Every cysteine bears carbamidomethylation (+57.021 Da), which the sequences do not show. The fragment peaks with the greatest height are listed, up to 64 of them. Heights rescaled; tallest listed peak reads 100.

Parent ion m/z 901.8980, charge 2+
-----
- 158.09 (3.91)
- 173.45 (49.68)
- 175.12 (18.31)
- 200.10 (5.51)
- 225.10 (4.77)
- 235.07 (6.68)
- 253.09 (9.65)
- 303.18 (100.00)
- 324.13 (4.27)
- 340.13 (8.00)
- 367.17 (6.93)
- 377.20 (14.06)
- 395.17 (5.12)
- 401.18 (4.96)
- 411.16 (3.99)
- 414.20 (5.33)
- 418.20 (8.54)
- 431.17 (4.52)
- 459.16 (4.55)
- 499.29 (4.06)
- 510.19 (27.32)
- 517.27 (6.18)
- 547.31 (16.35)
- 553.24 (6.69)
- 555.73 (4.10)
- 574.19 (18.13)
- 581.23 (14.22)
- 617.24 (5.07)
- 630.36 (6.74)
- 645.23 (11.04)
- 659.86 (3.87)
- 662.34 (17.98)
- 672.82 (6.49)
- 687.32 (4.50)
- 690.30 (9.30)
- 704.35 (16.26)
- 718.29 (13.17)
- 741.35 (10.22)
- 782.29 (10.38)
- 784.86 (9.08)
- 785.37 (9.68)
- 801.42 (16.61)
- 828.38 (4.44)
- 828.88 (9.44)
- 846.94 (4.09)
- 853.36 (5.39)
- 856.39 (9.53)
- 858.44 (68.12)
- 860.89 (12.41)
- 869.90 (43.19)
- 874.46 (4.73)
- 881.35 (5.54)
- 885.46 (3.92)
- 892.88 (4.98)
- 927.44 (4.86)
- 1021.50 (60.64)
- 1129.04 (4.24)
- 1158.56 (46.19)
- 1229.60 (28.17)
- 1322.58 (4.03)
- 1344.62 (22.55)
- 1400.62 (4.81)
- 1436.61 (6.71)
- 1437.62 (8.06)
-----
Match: M(+15.99)SSHDAHYGGNLVDGAR 99%
Calculated monoisotopic mass: 1801.7802 Da
Bond coverage: 14 of 16
Measured neutral mass: 1801.781 Da
Order taken from the database: G10-N11, G15-A16
Fragment ions: y1-NH3 = 158.09, y1 = 175.12, SH internal = 225.10, b2 = 235.07, HD internal = 253.09, y3 = 303.18, HDA internal = 324.13, SHD internal = 340.13, b4-CH4SO = 395.17, y4-NH3 = 401.18, SHDA internal = 411.16, y4 = 418.20, a4 = 431.17, b4 = 459.16, b5-CH4SO = 510.19, y5 = 517.27, b5 = 574.19, b6-CH4SO = 581.23, y6 = 630.36, b6 = 645.23, y13(2+) = 672.82, b7-CH4SO = 718.29, y14(2+) = 741.35, b7 = 782.29, y15(2+) = 784.86, y15(2+)+i = 785.37, y8 = 801.42, y16(2+) = 828.38, y9 = 858.44, precursor-CH4SO(2+) = 869.90, b8-CH4SO = 881.35, precursor-H2O(2+) = 892.88, y10 = 1021.50, y11 = 1158.56, y12 = 1229.60, y13 = 1344.62, b14-CH4SO = 1436.61, b14-CH4SO+i = 1437.62

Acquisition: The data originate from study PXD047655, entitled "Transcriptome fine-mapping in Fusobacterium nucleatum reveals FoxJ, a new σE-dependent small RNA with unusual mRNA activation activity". The sample is from Fusobacterium nucleatum subsp. nucleatum ATCC 23726. Experimental condition: strain: ATCC 23726; material: cells; genome: NZ_CP028109.1. The peptides come from proteins digested with trypsin. Acquisition: HCD on Orbitrap Fusion.